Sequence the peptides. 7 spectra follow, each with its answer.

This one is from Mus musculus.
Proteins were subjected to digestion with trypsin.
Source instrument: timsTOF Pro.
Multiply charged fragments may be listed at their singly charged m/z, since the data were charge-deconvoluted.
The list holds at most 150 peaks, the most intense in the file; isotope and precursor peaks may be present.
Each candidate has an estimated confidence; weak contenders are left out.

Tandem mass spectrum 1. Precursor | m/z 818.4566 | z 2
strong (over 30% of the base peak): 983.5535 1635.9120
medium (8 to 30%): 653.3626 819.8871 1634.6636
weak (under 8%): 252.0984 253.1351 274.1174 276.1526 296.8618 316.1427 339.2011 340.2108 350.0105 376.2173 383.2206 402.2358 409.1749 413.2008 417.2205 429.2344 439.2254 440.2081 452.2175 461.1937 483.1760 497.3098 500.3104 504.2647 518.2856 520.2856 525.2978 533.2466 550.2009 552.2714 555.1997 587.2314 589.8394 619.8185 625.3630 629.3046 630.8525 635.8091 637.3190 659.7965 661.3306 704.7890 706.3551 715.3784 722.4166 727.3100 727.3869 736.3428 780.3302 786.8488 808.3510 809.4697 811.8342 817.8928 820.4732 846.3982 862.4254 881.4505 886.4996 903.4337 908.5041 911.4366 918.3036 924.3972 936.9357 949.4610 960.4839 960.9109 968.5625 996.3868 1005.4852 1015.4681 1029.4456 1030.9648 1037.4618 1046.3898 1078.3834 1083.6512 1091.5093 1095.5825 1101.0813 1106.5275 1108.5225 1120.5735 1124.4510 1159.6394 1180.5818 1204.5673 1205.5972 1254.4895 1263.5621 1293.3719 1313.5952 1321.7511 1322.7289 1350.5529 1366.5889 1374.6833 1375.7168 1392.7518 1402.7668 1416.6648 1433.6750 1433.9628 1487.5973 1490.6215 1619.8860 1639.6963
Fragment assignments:
376.2173  y4
886.4996  y9
983.5535  y10 +P
1321.7511  y13 +PLQ
525.2978  b5
653.3626  b6 +Q
1159.6394  b11
630.8525  b12++ +T
1402.7668  b14 +AA
497.3098  a5
625.3630  a6
1635.9120  prec
Proposed peptide: KADPLQPPQALTAASK
How sure: 0.90
Other candidates: -
Theoretical neutral mass: 1634.8992 Da
Explained intensity: 40%

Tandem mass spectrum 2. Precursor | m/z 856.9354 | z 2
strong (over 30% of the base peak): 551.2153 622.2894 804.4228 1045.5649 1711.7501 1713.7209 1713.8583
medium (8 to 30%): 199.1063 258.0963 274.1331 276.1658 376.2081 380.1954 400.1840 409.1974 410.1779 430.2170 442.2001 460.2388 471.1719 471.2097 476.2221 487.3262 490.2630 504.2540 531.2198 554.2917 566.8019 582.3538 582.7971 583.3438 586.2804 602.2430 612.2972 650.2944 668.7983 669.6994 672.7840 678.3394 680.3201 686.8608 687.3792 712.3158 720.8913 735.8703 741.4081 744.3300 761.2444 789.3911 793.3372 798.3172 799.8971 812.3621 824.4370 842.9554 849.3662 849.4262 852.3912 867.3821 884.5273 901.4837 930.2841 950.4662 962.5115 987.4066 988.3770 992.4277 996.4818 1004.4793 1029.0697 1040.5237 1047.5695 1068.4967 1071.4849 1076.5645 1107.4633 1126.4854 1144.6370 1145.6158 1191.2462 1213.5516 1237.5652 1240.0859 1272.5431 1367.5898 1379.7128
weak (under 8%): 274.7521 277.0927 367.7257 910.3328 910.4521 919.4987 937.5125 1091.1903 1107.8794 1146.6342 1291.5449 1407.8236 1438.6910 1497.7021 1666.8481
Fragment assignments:
276.1658  y2 +TR
490.2630  y4 +DV
804.4228  y7 +SVQ
1045.5649  y9 +QL
1144.6370  y10 +V
686.8608  y12++ +PM
996.4818  b9
650.2944  b6-H2O
199.1063  a2
Proposed peptide: EPNPMVQLSVQDVTR
How sure: 0.99
Other candidates: -
Theoretical neutral mass: 1711.8563 Da
Explained intensity: 15%

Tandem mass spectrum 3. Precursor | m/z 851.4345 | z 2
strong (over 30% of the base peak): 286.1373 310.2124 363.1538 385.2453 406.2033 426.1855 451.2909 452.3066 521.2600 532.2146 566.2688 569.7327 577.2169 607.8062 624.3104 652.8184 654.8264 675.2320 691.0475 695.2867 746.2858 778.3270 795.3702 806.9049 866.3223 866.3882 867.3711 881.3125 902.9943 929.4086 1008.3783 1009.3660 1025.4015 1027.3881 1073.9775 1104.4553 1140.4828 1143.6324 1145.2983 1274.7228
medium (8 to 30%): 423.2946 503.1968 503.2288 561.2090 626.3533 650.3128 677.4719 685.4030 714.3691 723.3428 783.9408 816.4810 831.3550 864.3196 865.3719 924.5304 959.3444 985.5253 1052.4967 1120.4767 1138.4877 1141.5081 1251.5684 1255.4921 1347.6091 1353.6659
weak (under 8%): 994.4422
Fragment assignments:
865.3719  y7
1025.4015  y8 +C[Carbamidomethyl]
1138.4877  y9 +L
1251.5684  y10 +L
451.2909  b4
924.5304  b8
503.2288  y4-NH3
1008.3783  y8-NH3
1120.4767  y9-H2O
310.2124  a3
423.2946  a4
Proposed peptide: [Gln->pyro-Glu]-QLLLLLC[Carbamidomethyl]SEENMQK
How sure: 0.90
Other candidates: -
Theoretical neutral mass: 1700.8477 Da
Explained intensity: 19%

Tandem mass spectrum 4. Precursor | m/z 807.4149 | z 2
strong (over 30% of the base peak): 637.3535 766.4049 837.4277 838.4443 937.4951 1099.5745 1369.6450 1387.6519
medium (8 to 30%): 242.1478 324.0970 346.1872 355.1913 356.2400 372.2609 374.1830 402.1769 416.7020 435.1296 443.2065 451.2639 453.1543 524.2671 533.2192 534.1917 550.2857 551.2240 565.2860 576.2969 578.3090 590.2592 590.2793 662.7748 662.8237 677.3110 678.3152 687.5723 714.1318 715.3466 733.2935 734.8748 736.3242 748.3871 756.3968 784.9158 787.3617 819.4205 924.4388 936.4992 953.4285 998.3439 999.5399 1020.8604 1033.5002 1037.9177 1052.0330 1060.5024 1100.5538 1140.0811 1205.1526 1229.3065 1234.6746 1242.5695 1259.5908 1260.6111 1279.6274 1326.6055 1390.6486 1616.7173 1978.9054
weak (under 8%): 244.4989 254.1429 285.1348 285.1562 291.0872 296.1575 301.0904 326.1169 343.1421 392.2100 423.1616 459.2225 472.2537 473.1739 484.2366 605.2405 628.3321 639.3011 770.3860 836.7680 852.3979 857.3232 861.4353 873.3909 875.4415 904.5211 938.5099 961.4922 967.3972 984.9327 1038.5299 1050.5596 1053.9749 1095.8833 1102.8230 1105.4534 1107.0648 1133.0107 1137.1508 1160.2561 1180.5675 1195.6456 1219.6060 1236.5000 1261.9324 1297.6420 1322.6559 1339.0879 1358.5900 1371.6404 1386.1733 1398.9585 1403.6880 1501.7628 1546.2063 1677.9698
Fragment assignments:
524.2671  y4
637.3535  y5 +L
766.4049  y6 +E
837.4277  y7 +A
936.4992  y8 +V
1099.5745  y9 +Y
550.2857  y9++
1259.5908  y10 +C[Carbamidomethyl]
1387.6519  y11 +Q
678.3152  b5
1219.6060  b10
748.3871  y6-H2O
819.4205  y7-H2O
1242.5695  y10-NH3
1369.6450  y11-H2O
402.1769  int. LQC[Carbamidomethyl]
551.2240  int. QC[Carbamidomethyl]YV
Proposed peptide: ILQC[Carbamidomethyl]YVAELEFTK
How sure: 0.99
Other candidates: -
Theoretical neutral mass: 1612.8171 Da
Explained intensity: 33%

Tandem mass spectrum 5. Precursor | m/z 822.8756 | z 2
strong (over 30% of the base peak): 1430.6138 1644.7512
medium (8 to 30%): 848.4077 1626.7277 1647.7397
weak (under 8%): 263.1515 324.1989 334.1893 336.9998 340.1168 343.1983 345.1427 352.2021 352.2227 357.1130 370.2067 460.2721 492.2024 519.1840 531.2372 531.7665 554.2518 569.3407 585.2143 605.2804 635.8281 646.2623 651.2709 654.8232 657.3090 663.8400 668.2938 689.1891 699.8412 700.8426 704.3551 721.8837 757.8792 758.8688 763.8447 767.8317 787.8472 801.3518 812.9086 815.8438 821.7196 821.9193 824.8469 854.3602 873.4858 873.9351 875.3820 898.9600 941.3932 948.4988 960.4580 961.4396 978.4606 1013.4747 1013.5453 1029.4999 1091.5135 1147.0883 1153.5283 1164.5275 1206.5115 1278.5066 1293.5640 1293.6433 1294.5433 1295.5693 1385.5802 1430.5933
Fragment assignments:
492.2024  y4
605.2804  y5 +I
704.3551  y6 +V
848.4077  y8 +GS
1091.5135  y10 +NE
1206.5115  y11 +D
1293.5640  y12 +S
1430.6138  y13 +H
352.2021  b3 +TLH
554.2518  b5 +SD
668.2938  b6 +N
854.3602  b8 +EG
941.3932  b9 +S
1153.5283  b11 +VI
763.8447  y14-NH3++
334.1893  b3-H2O
651.2709  b6-NH3
324.1989  a3
Proposed peptide: TLHSDNEGSVIDDSR
How sure: 0.99
Other candidates: -
Theoretical neutral mass: 1643.7387 Da
Explained intensity: 27%

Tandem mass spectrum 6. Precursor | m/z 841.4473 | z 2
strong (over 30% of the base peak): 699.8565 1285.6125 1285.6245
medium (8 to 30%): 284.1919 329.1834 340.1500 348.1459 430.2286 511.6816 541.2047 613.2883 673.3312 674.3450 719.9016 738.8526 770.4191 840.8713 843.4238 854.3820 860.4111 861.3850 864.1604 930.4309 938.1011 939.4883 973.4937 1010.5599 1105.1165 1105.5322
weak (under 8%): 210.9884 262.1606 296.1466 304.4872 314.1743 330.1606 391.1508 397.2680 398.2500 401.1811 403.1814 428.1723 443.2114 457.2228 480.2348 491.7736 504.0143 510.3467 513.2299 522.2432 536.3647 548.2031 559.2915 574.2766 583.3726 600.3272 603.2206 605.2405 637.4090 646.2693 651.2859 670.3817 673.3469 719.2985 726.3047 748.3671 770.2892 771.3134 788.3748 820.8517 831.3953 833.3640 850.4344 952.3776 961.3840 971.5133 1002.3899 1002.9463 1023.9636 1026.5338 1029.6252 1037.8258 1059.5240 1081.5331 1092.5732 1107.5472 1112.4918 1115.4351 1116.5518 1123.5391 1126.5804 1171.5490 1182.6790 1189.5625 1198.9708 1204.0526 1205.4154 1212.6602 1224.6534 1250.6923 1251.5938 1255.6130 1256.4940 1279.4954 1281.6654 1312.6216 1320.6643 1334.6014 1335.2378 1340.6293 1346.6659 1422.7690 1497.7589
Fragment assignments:
673.3469  y6
788.3748  y7 +D
1059.5240  y10 +SLA
1285.6245  y12 +PE
699.8565  y13++ +I
1171.5490  y11-NH3
613.2883  int. PESLAD
Proposed peptide: AIVIPESLADMPGNVR
How sure: 0.90
Other candidates: -
Theoretical neutral mass: 1680.8869 Da
Explained intensity: 19%

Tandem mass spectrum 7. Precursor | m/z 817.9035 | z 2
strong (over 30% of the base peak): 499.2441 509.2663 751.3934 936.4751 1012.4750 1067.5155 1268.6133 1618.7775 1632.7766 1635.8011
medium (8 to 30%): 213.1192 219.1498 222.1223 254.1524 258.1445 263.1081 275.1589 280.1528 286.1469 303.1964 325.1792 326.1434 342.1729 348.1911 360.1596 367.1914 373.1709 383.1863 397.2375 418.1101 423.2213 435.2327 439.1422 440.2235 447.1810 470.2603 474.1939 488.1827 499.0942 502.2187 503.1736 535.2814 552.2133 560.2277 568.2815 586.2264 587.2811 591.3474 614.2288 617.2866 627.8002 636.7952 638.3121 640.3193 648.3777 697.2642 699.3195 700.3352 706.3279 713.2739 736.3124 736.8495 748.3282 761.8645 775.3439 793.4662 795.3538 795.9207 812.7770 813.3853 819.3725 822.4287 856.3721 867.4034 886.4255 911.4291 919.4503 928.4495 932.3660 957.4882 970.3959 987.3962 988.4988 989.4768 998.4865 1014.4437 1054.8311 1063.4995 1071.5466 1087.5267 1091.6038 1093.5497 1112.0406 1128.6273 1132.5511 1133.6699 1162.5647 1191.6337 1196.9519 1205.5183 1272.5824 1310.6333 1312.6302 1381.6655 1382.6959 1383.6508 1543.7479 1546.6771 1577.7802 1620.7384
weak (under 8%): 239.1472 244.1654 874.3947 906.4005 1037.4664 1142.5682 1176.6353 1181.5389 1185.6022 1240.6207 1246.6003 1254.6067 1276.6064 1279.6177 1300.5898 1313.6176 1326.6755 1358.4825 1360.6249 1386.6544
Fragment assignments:
509.2663  y4
638.3121  y5 +E
751.3934  y6 +L
822.4287  y7 +A
936.4751  y8 +N
1067.5155  y9 +M
1310.6333  y11 +GW
1381.6655  y12 +A
1577.7802  y14 +PV
254.1524  b3 +GPV
568.2815  b6 +AGW
699.3195  b7 +M
813.3853  b8 +N
1360.6249  b13
258.1445  y2-NH3
919.4503  y8-NH3
795.3538  b8-H2O
Proposed peptide: GPVAGWMNALEAYQK
How sure: 0.99
Other candidates: -
Theoretical neutral mass: 1633.7923 Da
Explained intensity: 21%